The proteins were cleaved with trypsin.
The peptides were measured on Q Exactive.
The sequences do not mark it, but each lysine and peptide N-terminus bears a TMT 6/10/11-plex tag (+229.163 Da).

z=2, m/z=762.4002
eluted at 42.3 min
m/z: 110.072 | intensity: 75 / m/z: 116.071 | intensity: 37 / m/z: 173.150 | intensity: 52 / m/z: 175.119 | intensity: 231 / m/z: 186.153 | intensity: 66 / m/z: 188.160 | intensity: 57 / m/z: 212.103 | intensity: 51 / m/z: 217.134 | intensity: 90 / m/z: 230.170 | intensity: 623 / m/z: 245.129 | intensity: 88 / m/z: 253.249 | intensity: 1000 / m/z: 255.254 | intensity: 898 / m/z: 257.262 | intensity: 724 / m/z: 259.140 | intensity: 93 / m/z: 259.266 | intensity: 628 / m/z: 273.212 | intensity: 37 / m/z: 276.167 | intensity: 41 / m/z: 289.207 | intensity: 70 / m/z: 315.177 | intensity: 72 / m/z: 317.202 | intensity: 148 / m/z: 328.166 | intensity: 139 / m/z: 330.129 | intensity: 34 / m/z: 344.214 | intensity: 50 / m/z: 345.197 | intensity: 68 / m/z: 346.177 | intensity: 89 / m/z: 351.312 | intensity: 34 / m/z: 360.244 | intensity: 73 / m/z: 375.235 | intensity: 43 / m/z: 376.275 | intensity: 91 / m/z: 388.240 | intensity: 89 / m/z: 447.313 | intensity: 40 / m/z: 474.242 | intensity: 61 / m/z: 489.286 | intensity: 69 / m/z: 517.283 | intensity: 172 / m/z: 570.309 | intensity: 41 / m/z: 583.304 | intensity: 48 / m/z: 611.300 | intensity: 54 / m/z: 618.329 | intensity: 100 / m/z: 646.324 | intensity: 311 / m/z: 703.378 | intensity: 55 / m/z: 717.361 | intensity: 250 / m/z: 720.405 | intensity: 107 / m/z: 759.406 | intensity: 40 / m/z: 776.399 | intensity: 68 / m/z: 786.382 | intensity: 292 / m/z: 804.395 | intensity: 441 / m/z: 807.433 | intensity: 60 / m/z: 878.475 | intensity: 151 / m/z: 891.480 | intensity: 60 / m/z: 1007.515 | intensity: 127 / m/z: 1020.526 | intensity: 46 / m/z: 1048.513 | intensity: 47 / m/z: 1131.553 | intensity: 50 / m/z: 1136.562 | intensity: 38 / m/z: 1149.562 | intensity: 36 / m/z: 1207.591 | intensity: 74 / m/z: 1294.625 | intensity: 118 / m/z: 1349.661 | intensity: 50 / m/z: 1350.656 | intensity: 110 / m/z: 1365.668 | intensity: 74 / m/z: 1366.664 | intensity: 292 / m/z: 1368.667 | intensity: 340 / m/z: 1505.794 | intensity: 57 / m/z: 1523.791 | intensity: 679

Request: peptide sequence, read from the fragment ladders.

Neutral precursor mass: 1522.786 Da, from m/z 762.4002 at charge 2+.

y series read C-terminus first; origin at water plus a proton (19.018):
y1 175.119: +156.101 = R
y2 276.167: +101.048 = T
y3 375.235: +99.068 = V
y? 720.405: +345.170 = residues left unassigned
y? 807.433: +87.028 = S
y? 878.475: +71.042 = A
y? 1007.515: +129.040 = E
y? 1136.562: +129.047 = E
y? 1207.591: +71.029 = A
Whole peptide (MH+) minus the last y ion: 316.20 = S with the terminal +229.16

b ions read from the N-terminal end; the starting point is a proton (1.007):
b1 317.202: +316.195 = S with the terminal +229.16
b2 388.240: +71.038 = A
b3 517.283: +129.043 = E
b4 646.324: +129.041 = E
b5 717.361: +71.037 = A
b6 804.395: +87.034 = S
b8 1048.513: +244.118 = tentatively F + P, or L/I + M, order unknown
b9 1149.562: +101.049 = T
Taking water and the last b ion from MH+ leaves 356.22 = residues left unassigned

From these steps alone: SAEEAS<gap 244.118>TVTR.

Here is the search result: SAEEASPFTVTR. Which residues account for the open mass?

244.118 Da is PF, whose residues add up to 244.121.
Calculated mass 1522.783 Da; observed 1522.786 Da.

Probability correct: 0.99
Labelled peaks: 1523.791 (precursor), 230.170 (whole tag), 804.395 (b6), 646.324 (b4), 786.382 (b6-H2O), 717.361 (b5), 175.119 (y1), 517.283 (b3), 878.475 (y8), 317.202 (b1), 328.166 (internal-PFT-H2O), 1007.515 (y9), 720.405 (y6), 618.329 (a4), 259.140 (y2-NH3), 346.177 (internal-PFT), 388.240 (b2), 1207.591 (y11), 360.244 (a2), 289.207 (a1), 489.286 (a3), 776.399 (a6), 807.433 (y7), 703.378 (y6-NH3), 1131.553 (b9-H2O), 1048.513 (b8), 1020.526 (a8), 375.235 (y3), 276.167 (y2), 1136.562 (y10), 1149.562 (b9), 330.129 (internal-AEE)